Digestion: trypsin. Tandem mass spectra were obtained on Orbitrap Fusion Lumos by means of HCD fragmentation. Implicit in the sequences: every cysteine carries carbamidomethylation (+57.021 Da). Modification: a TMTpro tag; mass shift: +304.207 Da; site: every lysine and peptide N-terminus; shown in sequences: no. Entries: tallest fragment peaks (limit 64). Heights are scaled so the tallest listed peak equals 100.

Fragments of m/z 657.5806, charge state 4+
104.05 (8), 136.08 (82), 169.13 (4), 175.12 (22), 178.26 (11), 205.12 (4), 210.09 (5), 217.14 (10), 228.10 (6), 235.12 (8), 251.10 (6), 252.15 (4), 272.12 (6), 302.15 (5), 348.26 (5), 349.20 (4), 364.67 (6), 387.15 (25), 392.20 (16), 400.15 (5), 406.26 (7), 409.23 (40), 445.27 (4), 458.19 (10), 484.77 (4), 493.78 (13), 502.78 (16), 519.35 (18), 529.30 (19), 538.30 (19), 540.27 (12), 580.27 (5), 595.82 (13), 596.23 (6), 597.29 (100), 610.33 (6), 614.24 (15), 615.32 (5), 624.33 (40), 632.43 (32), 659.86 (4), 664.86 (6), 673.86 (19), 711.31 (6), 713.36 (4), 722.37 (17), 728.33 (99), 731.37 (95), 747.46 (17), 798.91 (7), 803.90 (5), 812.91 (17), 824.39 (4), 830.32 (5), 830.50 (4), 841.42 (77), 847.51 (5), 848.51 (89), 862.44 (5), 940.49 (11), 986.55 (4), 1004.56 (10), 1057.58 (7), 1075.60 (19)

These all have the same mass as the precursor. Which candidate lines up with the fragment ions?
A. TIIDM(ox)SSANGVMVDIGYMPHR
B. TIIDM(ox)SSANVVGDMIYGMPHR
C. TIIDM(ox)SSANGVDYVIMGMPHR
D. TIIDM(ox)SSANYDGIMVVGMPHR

C, which is TIIDM(ox)SSANGVDYVIMGMPHR.

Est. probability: 99%
Labelled peaks: 104.05 [immonium M] | 136.08 [immonium Y] | 175.12 [y1] | 205.12 [y3 2+] | 235.12 [internal PH] | 272.12 [internal GVD] | 302.15 [internal IMG] | 364.67 [y6 2+] | 392.20 [y3-NH3] | 406.26 [b1] | 409.23 [y3] | 519.35 [b2] | 540.27 [y4] | 580.27 [y5-NH3] | 597.29 [y5] | 632.43 [b3] | 711.31 [y6-NH3] | 728.33 [y6] | 747.46 [b4] | 824.39 [y7-NH3] | 830.50 [b5-CH4SO] | 841.42 [y7] | 940.49 [y8] | 1004.56 [b7-CH4SO] | 1075.60 [b8-CH4SO]